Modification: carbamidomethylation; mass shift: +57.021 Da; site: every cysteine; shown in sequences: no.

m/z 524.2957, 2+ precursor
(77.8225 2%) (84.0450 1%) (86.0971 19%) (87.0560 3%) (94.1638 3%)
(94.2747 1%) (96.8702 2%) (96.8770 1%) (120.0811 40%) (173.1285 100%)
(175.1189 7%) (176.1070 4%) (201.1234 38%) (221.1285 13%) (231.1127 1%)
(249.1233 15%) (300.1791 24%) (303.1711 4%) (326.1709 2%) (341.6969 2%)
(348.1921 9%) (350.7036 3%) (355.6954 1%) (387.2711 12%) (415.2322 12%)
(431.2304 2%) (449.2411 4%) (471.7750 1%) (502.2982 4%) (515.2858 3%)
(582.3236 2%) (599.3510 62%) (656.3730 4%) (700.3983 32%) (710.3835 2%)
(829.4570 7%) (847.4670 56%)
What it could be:
- SLFTPDLVR [firm]
PTMs: none
Formula: C48H78N12O14
Monoisotopic mass: 1046.5760 Da
Error: +0.8 ppm
Backbone bonds with an ion: 6 of 8
Residues whose order the peaks leave open: S1-L2, L7-V8
Peaks accounted for:
(77.8225 2%)[unknown] (84.0450 1%)[unknown] (86.0971 19%)[imm. L/I] (87.0560 3%)[unknown] (94.1638 3%)[unknown]
(94.2747 1%)[unknown] (96.8702 2%)[unknown] (96.8770 1%)[unknown] (120.0811 40%)[imm. F] (173.1285 100%)[a2]
(175.1189 7%)[y1] (176.1070 4%)[unknown] (201.1234 38%)[b2] (221.1285 13%)[internal-FT-CO] (231.1127 1%)[internal-FT-H2O]
(249.1233 15%)[internal-FT] (300.1791 24%)[y5++] (303.1711 4%)[unknown] (326.1709 2%)[internal-PDL] (341.6969 2%)[y6-H2O++]
(348.1921 9%)[b3] (350.7036 3%)[y6++] (355.6954 1%)[unknown] (387.2711 12%)[y3] (415.2322 12%)[y7-H2O++]
(431.2304 2%)[b4-H2O] (449.2411 4%)[b4] (471.7750 1%)[y8-H2O++] (502.2982 4%)[y4] (515.2858 3%)[p-H2O++]
(582.3236 2%)[y5-NH3] (599.3510 62%)[y5] (656.3730 4%)[unknown] (700.3983 32%)[y6] (710.3835 2%)[unknown]
(829.4570 7%)[y7-H2O] (847.4670 56%)[y7]

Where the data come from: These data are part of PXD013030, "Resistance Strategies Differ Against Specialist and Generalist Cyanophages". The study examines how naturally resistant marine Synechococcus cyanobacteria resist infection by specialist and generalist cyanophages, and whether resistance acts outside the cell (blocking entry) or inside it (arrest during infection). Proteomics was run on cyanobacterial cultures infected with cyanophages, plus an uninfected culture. Proteins were proteolysed with trypsin. Setup: Q Exactive, HCD.